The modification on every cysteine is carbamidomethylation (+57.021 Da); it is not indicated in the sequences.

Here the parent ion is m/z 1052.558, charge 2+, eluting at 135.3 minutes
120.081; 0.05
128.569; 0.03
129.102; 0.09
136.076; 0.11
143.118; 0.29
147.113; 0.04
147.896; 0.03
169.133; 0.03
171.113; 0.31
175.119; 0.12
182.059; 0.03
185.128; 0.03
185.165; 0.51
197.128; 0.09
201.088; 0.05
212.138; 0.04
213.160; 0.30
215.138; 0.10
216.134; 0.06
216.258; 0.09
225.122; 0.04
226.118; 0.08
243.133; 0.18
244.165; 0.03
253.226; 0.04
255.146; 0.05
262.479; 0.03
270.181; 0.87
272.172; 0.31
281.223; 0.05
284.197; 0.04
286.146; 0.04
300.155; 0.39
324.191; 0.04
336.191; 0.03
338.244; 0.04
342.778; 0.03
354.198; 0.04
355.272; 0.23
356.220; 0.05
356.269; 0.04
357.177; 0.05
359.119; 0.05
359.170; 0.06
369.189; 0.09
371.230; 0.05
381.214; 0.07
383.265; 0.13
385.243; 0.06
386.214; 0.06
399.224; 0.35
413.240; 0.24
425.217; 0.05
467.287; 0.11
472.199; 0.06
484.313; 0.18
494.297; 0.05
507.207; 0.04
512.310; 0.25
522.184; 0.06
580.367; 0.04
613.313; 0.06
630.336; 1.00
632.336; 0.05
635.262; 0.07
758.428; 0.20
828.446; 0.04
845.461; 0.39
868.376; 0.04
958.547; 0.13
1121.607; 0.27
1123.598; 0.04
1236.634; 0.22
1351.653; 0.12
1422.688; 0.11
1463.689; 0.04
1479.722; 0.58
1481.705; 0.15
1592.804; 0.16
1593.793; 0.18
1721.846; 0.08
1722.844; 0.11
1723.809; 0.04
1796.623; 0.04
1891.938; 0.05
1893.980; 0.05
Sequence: IVGLEIGADDYISKPFNPR
Est. probability: 99%
Other possibilities: -
Molecular formula: C96H150N24O29
Calculated mass: 2103.1001 Da
Cleavages seen: 16 of 18
Protein match: DNA-binding dual transcriptional regulator OmpR (ompR, B4EZJ3)
Protein positions: 92-110
Organism: Proteus mirabilis
Order not shown by the fragments: I1-V2, P15-F16
Matched peaks:
120.081	imm(F)
136.076	imm(Y)
143.118	int GL-CO
171.113	int GL
175.119	y1
185.165	a2
213.160	b2
215.138	int LE-CO
216.134	int SK
225.122	int LE-H2O
243.133	int LE
255.146	y2-NH3
270.181	b3
272.172	y2
300.155	int GLE
355.272	a4
356.220	int LEI
357.177	int IGAD
359.119	int GADD
359.170	int PFN
369.189	y3-NH3
383.265	b4
386.214	y3
399.224	int VGLE
413.240	int GLEI
484.313	a5
494.297	b5-H2O
507.207	int DDYI
512.310	b5
613.313	y5-NH3
630.336	y5
758.428	y6
845.461	y7
958.547	y8
1121.607	y9
1236.634	y10
1351.653	y11
1422.688	y12
1479.722	y13
1592.804	y14
1721.846	y15
1722.844	y15 M+1
1891.938	y17

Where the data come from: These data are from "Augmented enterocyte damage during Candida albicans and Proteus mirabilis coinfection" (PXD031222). Species listed for the study: Candida albicans and Proteus mirabilis HI4320. The sample: strain: HI4320; medium: KBM cell culture medium; treatment: none (unconditioned medium); time: 5 h. Enzymatic digestion was performed using trypsin. Mass spectrometer used: Q Exactive HF.